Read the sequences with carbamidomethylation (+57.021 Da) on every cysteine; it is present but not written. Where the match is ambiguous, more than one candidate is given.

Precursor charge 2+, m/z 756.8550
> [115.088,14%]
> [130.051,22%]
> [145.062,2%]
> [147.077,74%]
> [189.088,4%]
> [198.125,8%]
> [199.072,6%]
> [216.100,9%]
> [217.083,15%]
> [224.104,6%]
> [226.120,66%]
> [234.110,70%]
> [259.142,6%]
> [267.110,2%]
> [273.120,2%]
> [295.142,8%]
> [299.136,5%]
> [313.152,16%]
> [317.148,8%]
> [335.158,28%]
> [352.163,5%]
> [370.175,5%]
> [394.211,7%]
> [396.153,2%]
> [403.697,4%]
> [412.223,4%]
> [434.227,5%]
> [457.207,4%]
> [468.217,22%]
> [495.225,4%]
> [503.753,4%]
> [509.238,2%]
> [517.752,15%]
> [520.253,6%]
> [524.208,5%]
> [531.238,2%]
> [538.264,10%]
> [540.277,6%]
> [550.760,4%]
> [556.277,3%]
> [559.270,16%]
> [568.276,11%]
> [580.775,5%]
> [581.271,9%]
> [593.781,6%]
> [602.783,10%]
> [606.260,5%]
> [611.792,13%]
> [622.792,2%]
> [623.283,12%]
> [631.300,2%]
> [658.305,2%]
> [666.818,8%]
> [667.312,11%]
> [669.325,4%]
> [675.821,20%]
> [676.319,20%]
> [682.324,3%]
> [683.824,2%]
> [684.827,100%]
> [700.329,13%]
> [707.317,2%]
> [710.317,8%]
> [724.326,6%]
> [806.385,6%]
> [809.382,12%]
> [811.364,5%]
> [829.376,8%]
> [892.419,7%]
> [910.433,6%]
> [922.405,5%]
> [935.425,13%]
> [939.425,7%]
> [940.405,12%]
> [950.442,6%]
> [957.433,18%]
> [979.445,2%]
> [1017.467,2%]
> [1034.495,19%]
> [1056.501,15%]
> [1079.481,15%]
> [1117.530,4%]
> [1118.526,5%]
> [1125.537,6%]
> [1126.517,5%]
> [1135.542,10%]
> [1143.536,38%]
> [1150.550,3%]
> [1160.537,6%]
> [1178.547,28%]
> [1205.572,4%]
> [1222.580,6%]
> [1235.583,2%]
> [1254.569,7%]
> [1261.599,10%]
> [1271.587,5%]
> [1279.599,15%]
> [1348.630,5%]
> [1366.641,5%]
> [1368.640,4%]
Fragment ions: {"130.051": "y1-NH3", "145.062": "b2", "147.077": "y1", "189.088": "int. TS", "198.125": "int. PQ-CO", "216.100": "y2-H2O", "217.083": "y2-NH3", "224.104": "b3-H2O", "226.120": "int. PQ", "234.110": "y2", "267.110": "int. EH", "295.142": "int. SPQ-H2O", "313.152": "int. SPQ", "317.148": "y3-H2O", "335.158": "y3", "352.163": "b4-H2O", "370.175": "b4", "396.153": "int. EHE", "412.223": "int. PQSV", "434.227": "y4", "457.207": "b5", "495.225": "int. EHEV", "531.238": "b10-H2O^2", "538.264": "b6-H2O", "540.277": "int. PQSVQ", "556.277": "b6", "580.775": "b11-H2O^2", "581.271": "b11-NH3^2", "631.300": "b12-H2O^2", "667.312": "b7-NH3", "669.325": "int. PQSVQE", "675.821": "y12-H2O^2", "676.319": "y12-NH3^2", "682.324": "y6-H2O", "683.824": "b13^2", "684.827": "y12^2", "700.329": "y6", "811.364": "y7-H2O", "829.376": "y7", "939.425": "y8-H2O", "940.405": "y8-NH3", "950.442": "b9", "957.433": "y8", "1056.501": "y9", "1079.481": "b10", "1126.517": "y10-NH3", "1143.536": "y10", "1150.550": "a11", "1160.537": "b11-H2O", "1178.547": "b11", "1254.569": "y11-NH3", "1261.599": "b12-H2O", "1271.587": "y11", "1279.599": "b12", "1348.630": "b13-H2O", "1366.641": "b13", "1368.640": "y12"}
Putative peptide: GSPQSVQEHEVTSQ
Confidence: 99%
Calculated mass: 1511.6852 Da
Bond coverage: 12 of 13
Organism: Homo sapiens
Observed mass: 1511.695 Da
Order not fixed by the main ion series: G1-S2

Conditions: Organism: Homo sapiens. Dissociation method: HCD.